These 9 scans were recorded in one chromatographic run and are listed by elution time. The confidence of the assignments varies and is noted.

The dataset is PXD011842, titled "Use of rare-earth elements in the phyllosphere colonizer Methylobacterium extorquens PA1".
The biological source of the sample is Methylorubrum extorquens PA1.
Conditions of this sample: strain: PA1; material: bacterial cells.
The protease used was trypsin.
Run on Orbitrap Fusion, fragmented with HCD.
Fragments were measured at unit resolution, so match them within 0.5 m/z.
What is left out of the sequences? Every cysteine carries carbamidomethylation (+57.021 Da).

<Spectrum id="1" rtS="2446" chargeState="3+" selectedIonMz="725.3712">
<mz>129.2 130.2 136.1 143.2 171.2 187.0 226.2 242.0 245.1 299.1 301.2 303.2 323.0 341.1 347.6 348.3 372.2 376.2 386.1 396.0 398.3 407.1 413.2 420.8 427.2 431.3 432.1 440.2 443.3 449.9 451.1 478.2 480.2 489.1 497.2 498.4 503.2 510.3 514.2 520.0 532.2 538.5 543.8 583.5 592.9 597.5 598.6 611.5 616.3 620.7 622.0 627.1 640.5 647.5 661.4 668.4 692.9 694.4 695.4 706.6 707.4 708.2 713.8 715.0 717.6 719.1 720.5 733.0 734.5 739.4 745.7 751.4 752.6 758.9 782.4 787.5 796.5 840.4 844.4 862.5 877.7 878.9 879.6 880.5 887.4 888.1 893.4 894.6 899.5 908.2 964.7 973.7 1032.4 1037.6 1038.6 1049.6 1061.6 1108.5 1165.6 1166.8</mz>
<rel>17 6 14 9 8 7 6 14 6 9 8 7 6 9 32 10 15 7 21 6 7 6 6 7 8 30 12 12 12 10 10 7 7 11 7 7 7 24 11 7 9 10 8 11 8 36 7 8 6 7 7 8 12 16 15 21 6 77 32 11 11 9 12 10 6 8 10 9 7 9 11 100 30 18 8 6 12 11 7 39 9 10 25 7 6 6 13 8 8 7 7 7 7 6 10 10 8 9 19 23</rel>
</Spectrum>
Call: no confident match
Precursor neutral mass: 2173.092 Da

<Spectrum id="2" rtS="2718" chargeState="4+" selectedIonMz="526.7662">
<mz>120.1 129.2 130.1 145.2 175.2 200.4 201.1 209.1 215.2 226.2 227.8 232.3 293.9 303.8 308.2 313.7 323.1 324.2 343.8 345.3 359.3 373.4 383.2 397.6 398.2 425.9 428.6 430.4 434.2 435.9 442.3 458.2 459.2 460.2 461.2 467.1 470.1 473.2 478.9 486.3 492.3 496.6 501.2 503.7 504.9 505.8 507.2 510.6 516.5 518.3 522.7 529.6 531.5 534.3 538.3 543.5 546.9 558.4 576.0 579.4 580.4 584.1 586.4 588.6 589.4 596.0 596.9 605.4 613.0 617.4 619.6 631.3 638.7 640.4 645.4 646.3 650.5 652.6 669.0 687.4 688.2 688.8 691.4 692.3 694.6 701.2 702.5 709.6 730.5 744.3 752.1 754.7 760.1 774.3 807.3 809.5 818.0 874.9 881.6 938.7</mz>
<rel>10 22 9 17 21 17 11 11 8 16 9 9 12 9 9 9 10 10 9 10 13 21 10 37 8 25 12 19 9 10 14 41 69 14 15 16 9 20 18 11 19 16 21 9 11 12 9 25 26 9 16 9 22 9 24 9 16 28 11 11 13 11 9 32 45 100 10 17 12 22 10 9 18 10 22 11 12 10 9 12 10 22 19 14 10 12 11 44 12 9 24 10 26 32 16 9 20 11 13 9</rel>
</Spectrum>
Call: no reliable match
Precursor neutral mass: 2103.036 Da

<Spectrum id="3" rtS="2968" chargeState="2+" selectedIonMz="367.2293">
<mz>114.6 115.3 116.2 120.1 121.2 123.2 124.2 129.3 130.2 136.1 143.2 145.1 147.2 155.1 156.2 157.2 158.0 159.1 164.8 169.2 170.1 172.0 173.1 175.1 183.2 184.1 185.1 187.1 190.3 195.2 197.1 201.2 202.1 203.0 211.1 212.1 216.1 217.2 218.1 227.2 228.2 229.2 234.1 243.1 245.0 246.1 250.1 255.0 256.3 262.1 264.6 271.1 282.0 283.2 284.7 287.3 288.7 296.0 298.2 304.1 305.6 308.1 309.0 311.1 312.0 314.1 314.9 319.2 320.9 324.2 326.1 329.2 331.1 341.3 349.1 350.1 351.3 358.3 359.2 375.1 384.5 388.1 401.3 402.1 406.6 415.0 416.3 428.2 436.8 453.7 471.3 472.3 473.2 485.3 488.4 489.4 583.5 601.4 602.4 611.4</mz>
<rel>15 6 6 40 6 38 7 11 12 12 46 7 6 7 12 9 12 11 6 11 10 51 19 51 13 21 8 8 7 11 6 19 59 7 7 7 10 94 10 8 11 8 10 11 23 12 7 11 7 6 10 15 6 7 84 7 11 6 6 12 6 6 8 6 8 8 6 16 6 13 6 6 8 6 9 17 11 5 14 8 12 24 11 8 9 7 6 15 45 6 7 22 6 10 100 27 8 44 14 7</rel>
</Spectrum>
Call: unknown
Precursor neutral mass: 732.444 Da

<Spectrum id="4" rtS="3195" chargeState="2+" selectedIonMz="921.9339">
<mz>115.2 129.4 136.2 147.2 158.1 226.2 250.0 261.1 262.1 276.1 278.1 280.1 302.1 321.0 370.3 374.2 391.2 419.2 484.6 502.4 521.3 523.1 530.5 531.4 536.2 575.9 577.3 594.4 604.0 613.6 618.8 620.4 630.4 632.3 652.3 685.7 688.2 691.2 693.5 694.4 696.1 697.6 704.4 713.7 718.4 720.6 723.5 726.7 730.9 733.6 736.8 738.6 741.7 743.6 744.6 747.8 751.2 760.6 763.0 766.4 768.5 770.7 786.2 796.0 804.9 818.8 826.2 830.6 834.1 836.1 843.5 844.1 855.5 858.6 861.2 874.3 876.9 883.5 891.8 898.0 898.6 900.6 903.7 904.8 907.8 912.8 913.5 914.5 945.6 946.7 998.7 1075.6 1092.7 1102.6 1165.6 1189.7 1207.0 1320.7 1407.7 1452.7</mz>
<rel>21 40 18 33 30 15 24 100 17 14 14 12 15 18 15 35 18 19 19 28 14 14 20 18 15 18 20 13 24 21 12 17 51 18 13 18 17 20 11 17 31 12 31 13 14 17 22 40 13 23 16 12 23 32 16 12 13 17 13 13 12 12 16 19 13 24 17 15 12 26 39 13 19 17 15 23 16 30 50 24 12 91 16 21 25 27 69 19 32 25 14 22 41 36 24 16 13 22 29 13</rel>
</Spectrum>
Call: unassigned
Precursor neutral mass: 1841.853 Da

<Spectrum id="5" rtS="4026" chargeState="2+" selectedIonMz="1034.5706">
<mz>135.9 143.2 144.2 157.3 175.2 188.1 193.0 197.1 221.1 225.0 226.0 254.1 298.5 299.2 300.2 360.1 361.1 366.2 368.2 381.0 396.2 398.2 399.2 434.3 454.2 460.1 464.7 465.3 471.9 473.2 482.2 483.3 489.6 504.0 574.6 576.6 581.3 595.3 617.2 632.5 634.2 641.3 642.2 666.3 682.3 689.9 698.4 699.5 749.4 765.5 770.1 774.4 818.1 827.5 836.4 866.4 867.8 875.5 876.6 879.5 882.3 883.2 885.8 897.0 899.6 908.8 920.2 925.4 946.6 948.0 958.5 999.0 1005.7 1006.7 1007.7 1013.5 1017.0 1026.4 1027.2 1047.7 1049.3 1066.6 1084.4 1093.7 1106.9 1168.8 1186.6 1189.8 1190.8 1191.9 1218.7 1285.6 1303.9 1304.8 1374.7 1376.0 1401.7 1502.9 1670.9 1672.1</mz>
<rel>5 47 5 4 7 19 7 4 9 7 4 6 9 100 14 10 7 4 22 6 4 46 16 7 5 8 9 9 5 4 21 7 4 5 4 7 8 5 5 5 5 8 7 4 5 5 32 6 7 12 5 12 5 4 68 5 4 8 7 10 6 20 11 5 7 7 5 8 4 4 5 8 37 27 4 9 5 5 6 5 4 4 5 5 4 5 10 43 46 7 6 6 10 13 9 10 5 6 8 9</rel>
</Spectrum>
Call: unidentified
Precursor neutral mass: 2067.127 Da

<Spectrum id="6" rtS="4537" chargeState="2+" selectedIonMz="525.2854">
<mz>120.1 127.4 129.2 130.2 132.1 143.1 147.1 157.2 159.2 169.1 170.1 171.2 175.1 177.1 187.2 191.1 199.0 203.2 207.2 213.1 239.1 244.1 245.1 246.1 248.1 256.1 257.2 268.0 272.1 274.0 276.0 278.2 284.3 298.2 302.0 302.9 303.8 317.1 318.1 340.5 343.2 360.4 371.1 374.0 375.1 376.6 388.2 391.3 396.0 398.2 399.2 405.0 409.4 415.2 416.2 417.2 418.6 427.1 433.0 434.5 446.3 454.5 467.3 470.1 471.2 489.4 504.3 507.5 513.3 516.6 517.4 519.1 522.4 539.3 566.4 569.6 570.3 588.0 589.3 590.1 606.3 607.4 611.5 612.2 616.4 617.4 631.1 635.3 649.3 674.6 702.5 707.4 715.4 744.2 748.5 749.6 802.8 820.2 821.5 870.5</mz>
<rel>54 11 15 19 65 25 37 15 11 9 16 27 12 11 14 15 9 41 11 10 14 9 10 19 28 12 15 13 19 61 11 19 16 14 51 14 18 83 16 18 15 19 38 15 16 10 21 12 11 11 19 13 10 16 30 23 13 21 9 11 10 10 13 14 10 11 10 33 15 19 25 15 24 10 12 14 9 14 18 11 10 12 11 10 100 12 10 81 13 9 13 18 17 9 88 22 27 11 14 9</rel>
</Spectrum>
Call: none found
Precursor neutral mass: 1048.556 Da

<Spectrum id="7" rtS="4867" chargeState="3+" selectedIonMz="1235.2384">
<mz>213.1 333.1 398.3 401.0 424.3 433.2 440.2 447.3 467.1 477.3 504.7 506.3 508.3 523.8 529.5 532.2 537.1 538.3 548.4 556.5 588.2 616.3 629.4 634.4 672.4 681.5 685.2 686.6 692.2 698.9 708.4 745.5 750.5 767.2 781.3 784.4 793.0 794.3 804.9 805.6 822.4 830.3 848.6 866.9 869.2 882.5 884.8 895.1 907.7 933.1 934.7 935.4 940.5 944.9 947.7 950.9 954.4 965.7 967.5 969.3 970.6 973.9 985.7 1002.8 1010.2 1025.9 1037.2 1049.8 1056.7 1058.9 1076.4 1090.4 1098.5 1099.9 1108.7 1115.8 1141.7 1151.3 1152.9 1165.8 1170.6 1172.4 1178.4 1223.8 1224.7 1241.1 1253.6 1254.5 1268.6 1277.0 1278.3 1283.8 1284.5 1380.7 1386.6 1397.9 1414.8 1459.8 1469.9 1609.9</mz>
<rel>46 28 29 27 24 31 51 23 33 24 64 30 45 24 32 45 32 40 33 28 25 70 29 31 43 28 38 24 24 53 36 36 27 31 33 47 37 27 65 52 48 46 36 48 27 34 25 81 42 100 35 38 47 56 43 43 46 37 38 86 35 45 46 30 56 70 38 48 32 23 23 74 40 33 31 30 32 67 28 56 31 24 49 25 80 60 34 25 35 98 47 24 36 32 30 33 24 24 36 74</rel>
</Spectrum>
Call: unknown
Precursor neutral mass: 3702.693 Da

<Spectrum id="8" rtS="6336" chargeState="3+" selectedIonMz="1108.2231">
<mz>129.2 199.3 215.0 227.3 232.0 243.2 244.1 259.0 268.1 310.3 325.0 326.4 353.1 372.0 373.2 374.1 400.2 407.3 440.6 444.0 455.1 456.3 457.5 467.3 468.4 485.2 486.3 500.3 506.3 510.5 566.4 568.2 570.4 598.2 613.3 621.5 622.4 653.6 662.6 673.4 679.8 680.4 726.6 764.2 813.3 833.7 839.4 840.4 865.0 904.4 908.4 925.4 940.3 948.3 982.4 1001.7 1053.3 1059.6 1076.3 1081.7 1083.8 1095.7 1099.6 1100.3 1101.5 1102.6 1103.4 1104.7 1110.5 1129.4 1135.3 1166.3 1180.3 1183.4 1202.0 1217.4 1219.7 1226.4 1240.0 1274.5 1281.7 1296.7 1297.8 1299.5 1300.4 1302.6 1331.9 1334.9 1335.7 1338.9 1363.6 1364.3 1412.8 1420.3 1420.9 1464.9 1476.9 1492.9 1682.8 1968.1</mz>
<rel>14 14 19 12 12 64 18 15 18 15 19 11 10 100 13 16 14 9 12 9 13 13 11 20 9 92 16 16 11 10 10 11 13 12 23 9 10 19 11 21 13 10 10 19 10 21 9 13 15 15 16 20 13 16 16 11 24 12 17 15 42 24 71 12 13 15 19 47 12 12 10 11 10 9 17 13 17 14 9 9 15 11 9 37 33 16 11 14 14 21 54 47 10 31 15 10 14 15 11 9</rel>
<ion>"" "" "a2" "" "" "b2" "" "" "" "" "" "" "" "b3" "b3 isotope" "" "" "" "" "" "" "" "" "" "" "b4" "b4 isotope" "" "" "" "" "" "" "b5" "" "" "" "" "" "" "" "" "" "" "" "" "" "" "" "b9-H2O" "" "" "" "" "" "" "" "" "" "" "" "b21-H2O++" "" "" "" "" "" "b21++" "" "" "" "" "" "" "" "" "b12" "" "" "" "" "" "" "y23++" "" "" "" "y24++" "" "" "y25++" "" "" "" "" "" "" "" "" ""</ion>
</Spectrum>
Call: IEELIGAPVALLSTSPERDDTILMHNPFED
Match probability: 35%
Precursor neutral mass: 3321.647 Da

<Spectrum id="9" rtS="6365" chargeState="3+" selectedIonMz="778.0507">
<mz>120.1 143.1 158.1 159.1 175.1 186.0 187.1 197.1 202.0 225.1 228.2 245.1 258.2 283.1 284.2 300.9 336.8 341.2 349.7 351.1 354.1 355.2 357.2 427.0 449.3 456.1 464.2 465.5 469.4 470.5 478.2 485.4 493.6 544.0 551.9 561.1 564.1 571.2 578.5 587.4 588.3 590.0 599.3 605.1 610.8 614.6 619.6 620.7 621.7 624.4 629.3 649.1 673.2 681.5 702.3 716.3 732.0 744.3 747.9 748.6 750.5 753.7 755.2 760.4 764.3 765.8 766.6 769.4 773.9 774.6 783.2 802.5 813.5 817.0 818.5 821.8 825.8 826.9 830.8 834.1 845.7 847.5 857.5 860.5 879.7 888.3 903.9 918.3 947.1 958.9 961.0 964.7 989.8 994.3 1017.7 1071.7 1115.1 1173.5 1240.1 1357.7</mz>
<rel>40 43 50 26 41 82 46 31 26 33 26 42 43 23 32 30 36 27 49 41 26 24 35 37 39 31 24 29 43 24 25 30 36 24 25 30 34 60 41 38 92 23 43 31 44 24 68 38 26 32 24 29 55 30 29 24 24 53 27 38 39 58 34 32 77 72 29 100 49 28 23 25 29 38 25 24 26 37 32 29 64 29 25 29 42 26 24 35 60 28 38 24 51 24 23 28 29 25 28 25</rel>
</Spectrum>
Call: no reliable match
Precursor neutral mass: 2331.130 Da